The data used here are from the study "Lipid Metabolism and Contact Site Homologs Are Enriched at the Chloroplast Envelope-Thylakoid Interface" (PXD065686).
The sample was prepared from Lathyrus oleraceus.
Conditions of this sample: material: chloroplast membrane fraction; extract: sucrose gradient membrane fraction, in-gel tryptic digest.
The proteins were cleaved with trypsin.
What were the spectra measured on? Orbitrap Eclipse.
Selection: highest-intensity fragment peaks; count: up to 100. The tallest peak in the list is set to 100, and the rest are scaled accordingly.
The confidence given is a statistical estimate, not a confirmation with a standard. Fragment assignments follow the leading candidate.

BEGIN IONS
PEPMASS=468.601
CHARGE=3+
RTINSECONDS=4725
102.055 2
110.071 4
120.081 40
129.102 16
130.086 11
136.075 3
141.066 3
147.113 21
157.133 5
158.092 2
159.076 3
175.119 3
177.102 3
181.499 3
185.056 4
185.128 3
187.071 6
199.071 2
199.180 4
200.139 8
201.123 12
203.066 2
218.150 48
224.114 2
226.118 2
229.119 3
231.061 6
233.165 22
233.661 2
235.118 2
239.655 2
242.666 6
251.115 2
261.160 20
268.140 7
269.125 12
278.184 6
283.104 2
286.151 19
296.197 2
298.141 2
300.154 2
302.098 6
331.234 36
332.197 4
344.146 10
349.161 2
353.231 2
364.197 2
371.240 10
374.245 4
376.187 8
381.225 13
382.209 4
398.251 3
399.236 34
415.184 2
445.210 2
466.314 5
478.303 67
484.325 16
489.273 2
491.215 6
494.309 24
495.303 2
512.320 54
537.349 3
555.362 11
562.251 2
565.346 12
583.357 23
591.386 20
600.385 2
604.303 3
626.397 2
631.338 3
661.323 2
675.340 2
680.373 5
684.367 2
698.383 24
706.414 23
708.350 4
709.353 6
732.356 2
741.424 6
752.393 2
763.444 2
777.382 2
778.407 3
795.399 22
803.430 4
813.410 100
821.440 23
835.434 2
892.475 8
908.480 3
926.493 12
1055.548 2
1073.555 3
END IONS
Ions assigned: [(147.113, "y1 +K"), (218.150, "y2 +A"), (331.234, "y3 +L"), (478.303, "y4 +F"), (239.655, "y4^2"), (591.386, "y5 +L"), (296.197, "y5^2"), (706.414, "y6 +D"), (821.440, "y7 +D"), (892.475, "y8 +A"), (286.151, "b2 +ER"), (399.236, "b3 +L"), (512.320, "b4 +L"), (583.357, "b5 +A"), (698.383, "b6 +D"), (813.410, "b7 +D"), (926.493, "b8 +L"), (1073.555, "b9 +F"), (129.102, "y1-18"), (130.086, "y1-17"), (200.139, "y2-18"), (201.123, "y2-17"), (803.430, "y7-18"), (268.140, "b2-18"), (269.125, "b2-17"), (381.225, "b3-18"), (382.209, "b3-17"), (494.309, "b4-18"), (565.346, "b5-18"), (680.373, "b6-18"), (795.399, "b7-18"), (908.480, "b8-18"), (1055.548, "b9-18"), (102.055, "a1"), (371.240, "a3"), (484.325, "a4"), (555.362, "a5"), (157.133, "LA-28 internal"), (159.076, "AD-28 internal"), (185.128, "LA internal"), (187.071, "AD internal"), (203.066, "DD-28 internal"), (229.119, "DL internal"), (231.061, "DD internal"), (233.165, "LF-28 internal"), (261.160, "LF internal"), (300.154, "LAD internal"), (302.098, "ADD internal"), (332.197, "FLA internal"), (344.146, "DDL internal"), (374.245, "LFL internal"), (376.187, "DLF internal"), (415.184, "LADD internal"), (489.273, "DLFL internal"), (491.215, "DDLF internal"), (120.081, "imm. F")]
Sequences that fit: {"ERLLADDLFLAK": "99%"}
Modifications: none
Molecular formula: C64H106N16O19
Intensity explained: 88%
Cleavages seen: 10 of 11
Neutral mass: 1402.781 Da
Residues whose order the peaks leave open: E1-R2